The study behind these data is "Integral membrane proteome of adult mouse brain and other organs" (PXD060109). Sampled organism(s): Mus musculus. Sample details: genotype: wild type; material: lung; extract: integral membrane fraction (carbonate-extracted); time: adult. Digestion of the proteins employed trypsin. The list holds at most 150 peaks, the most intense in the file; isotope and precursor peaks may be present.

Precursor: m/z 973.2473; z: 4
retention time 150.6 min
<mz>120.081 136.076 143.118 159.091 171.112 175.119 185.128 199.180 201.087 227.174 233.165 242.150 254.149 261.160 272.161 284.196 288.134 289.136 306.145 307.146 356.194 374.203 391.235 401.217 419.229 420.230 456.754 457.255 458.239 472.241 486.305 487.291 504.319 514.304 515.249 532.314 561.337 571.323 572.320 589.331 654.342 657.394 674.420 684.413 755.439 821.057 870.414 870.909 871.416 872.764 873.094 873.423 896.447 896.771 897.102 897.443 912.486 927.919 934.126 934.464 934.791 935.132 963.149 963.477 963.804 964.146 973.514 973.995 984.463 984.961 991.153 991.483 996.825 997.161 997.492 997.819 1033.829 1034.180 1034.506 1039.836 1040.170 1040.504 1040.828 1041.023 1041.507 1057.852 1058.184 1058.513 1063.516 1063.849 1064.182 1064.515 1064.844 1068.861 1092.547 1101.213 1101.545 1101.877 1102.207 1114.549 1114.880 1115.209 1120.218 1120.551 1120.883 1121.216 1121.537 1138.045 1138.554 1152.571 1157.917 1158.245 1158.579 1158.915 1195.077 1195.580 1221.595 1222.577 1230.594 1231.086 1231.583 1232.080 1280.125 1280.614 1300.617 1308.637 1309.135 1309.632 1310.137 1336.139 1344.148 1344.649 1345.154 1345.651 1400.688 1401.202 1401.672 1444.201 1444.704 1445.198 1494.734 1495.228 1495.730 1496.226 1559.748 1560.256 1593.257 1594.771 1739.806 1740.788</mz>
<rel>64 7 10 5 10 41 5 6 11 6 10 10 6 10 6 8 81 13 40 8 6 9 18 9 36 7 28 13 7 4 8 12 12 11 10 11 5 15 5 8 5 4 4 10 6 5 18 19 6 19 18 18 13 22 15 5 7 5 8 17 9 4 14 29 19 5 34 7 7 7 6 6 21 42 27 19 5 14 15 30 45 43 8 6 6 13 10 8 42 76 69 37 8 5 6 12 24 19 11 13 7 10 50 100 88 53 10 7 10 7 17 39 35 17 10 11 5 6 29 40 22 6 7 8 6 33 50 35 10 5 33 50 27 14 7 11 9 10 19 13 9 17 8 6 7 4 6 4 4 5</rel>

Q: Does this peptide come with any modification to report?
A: Yes, it bears carbamidomethylation on H18 and carbamidomethylation on C22.

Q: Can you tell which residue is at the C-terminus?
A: Arginine (R)

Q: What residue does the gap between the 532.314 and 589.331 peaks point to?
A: The match is glycine (G): gap 57.017, residue mass 57.021.

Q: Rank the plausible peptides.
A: {"GTFLLGLAETSLAGVANH[Carbamidomethyl]LLDC[Carbamidomethyl]FIYEDQIRPQDR": "probable, 85%"}

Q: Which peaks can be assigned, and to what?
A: 175.119 y1 | 515.249 y4 | 912.486 y7 | 456.754 y7²⁺ | 1739.806 y13 | 870.414 y13²⁺ | 927.919 y14²⁺ | 984.463 y15²⁺ | 1041.023 y16²⁺ | 1138.045 y17²⁺ | 1195.077 y18²⁺ | 1230.594 y19²⁺ | 1280.125 y20²⁺ | 1308.637 y21²⁺ | 872.764 y21³⁺ | 1344.148 y22²⁺ | 896.447 y22³⁺ | 1400.688 y23²⁺ | 934.126 y23³⁺ | 1444.201 y24²⁺ | 963.149 y24³⁺ | 1494.734 y25²⁺ | 996.825 y25³⁺ | 1039.836 y26³⁺ | 1594.771 y27²⁺ | 1063.516 y27³⁺ | 1101.213 y28³⁺ | 1120.218 y29³⁺ | 1157.917 y30³⁺ | 306.145 b3 | 419.229 b4 | 532.314 b5 | 589.331 b6 | 1158.245 b31³⁺ | 654.342 y5-NH3 | 1221.595 y19-H2O²⁺ | 288.134 b3-H2O | 401.217 b4-H2O | 514.304 b5-H2O | 571.323 b6-H2O | 684.413 b7-H2O | 755.439 b8-H2O | 391.235 a4 | 504.319 a5 | 561.337 a6 | 143.118 internal-LG-CO | 171.112 internal-LG | 185.128 internal-LA | 199.180 internal-LL-CO | 201.087 internal-AE | 227.174 internal-LL | 233.165 internal-FL-CO | 242.150 internal-QI | 254.149 internal-SLA-H2O | 261.160 internal-FL | 272.161 internal-SLA | 284.196 internal-LLG | 120.081 immonium F | 136.076 immonium Y | 289.136 b3-H2O M+1 | 307.146 b3 M+1 | 420.230 b4 M+1 | 457.255 y7²⁺ M+1 | 572.320 b6-H2O M+1 | 870.909 y13²⁺ M+1 | 871.416 y13²⁺ M+2 | 873.094 y21³⁺ M+1 | 873.423 y21³⁺ M+2 | 934.464 y23³⁺ M+1 | 934.791 y23³⁺ M+2 | 935.132 y23³⁺ M+3 | 963.477 y24³⁺ M+1 | 963.804 y24³⁺ M+2 | 964.146 y24³⁺ M+3 | 984.961 y15²⁺ M+1 | 997.161 y25³⁺ M+1 | 997.492 y25³⁺ M+2 | 997.819 y25³⁺ M+3 | 1040.170 y26³⁺ M+1 | 1040.504 y26³⁺ M+2 | 1063.849 y27³⁺ M+1 | 1064.182 y27³⁺ M+2 | 1064.515 y27³⁺ M+3 | 1101.545 y28³⁺ M+1 | 1101.877 y28³⁺ M+2 | 1102.207 y28³⁺ M+3 | 1120.551 y29³⁺ M+1 | 1120.883 y29³⁺ M+2 | 1121.216 y29³⁺ M+3 | 1138.554 y17²⁺ M+1 | 1158.579 b31³⁺ M+1 | 1158.915 b31³⁺ M+2 | 1195.580 y18²⁺ M+1 | 1231.086 y19²⁺ M+1 | 1231.583 y19²⁺ M+2 | 1232.080 y19²⁺ M+3 | 1309.135 y21²⁺ M+1 | 1309.632 y21²⁺ M+2 | 1310.137 y21²⁺ M+3 | 1344.649 y22²⁺ M+1 | 1345.154 y22²⁺ M+2 | 1345.651 y22²⁺ M+3 | 1444.704 y24²⁺ M+1 | 1445.198 y24²⁺ M+2 | 1495.228 y25²⁺ M+1 | 1495.730 y25²⁺ M+2 | 1496.226 y25²⁺ M+3

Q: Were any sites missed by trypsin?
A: No, none.

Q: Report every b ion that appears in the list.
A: b3, b4, b5, b6 and b31.

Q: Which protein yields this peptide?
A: Band 3 anion transport protein (Slc4a1, P04919), residues 131 to 164.